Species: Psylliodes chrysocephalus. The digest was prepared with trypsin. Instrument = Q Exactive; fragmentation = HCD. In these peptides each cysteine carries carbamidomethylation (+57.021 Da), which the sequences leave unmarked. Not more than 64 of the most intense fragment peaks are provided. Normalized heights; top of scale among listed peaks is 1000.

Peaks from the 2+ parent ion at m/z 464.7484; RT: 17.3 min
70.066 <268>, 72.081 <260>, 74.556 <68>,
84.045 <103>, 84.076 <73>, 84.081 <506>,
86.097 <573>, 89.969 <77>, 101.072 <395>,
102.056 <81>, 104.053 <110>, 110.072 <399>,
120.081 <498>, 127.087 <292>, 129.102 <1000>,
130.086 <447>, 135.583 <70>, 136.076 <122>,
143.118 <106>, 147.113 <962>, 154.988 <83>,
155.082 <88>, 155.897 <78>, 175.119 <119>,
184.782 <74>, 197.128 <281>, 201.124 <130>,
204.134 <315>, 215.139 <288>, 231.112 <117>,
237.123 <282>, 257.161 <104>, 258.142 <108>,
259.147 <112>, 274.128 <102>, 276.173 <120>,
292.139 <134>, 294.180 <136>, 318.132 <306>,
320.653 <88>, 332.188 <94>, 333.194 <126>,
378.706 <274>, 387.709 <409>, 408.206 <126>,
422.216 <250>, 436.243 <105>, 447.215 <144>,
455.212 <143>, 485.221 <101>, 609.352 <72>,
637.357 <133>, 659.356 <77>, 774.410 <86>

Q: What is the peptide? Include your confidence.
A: GPHTEIFK [fairly high]

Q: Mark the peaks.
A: [(70.066, "imm. P"), (84.045, "imm. E-H2O"), (84.081, "imm. K-NH3"), (86.097, "imm. L/I"), (102.056, "imm. E"), (110.072, "imm. H"), (120.081, "imm. F"), (127.087, "a2"), (129.102, "y1-H2O"), (130.086, "y1-NH3"), (147.113, "y1"), (155.082, "b2"), (274.128, "b3-H2O"), (292.139, "b3"), (294.180, "y2"), (378.706, "y6-H2O++"), (387.709, "y6++"), (436.243, "y7++"), (637.357, "y5"), (774.410, "y6")]

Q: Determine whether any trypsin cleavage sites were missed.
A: Zero.

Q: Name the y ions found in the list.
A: y1, y2, y5, y6 and y7.

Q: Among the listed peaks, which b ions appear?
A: b2 and b3.